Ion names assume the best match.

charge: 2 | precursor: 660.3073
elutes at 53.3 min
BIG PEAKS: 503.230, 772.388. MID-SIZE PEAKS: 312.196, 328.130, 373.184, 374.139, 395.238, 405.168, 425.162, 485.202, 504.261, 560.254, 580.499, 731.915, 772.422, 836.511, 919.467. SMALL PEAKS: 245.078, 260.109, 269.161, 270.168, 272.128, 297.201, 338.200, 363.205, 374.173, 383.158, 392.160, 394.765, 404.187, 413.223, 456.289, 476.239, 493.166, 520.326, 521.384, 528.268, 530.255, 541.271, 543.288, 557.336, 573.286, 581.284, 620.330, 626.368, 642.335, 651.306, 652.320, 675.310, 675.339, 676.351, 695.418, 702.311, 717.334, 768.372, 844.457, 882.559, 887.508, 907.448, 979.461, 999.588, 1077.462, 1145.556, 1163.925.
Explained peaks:
269.161	y2 +HL
528.268	y4 +C[Carbamidomethyl]V
675.339	y5 +F
772.388	y6 +P
919.467	y7 +F
272.128	b3 +GVD
383.158	b4-H2O
651.306	prec-H2O++
405.168	int(PFC[Carbamidomethyl])
Peptide call: GVDEFPFC[Carbamidomethyl]VHL, probability 99%
Modifications: carbamidomethylation on C8
Elemental formula: C61H86N14O17S
Calculated mass: 1318.6016 Da
Error: -1.2 ppm
Explained intensity: 25%
Backbone bonds with an ion: 6 of 10
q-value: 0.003
Termini: one end was not made by the enzyme
Stretches of unproven order: G1-D3, C8-V9, H10-L11

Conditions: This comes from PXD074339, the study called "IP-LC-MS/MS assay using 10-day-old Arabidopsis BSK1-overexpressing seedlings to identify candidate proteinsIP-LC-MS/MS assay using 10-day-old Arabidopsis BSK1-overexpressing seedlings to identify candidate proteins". Material from Arabidopsis thaliana was analysed. Sample conditions: material: seedlings; time: 10 days; extract: anti-GFP immunoprecipitation. Proteins were digested with trypsin. Spectra were recorded on timsTOF Pro using CID fragmentation.